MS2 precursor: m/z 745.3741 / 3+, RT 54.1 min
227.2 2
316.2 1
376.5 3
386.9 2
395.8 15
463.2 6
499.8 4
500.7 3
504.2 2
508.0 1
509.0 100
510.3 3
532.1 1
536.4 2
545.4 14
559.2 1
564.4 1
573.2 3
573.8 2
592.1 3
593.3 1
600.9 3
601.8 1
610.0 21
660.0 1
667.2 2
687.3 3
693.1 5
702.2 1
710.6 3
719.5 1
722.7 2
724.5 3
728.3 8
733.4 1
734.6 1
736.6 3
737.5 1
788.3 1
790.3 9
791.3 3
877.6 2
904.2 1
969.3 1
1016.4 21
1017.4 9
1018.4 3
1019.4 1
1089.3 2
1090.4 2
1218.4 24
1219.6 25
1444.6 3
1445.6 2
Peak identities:
- 509.0: y7++
- 1218.4: b9
- 610.0: b9++
- 1016.4: y7
- 395.8: y5++
- 545.4: b8++
- 1017.4: y7 M+1
- 790.3: y5
- 463.2: y2
- 693.1: y4
- 573.2: y8++
- 600.9: b9-H2O++
- 687.3: b4
- 592.1: y3
- 1444.6: b11
- 791.3: y5 M+1
- 1445.6: b11 M+1
- 722.7: b11++
- 593.3: y3 M+1
Proposed peptides:
* [TMT6plex]-TEVQTDDAEPEPTESK[TMT6plex]: 99%
Chemical formula: C88[13C]8H154N20[15N]2O38 | Mass error: +0.1 ppm | Matched intensity: 73% | Bond coverage: 7 of 15 | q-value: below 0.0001 | Stretches of unproven order: T1-Q4, T5-A8, P10-E11, S15-K16

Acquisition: organism=Mus musculus. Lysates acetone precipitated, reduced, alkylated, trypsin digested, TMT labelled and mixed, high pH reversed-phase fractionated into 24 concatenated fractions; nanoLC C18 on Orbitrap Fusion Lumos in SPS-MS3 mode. Protein cleavage by trypsin. Fragmentation by CID. MS2 resolution: low (0.5 m/z tolerance).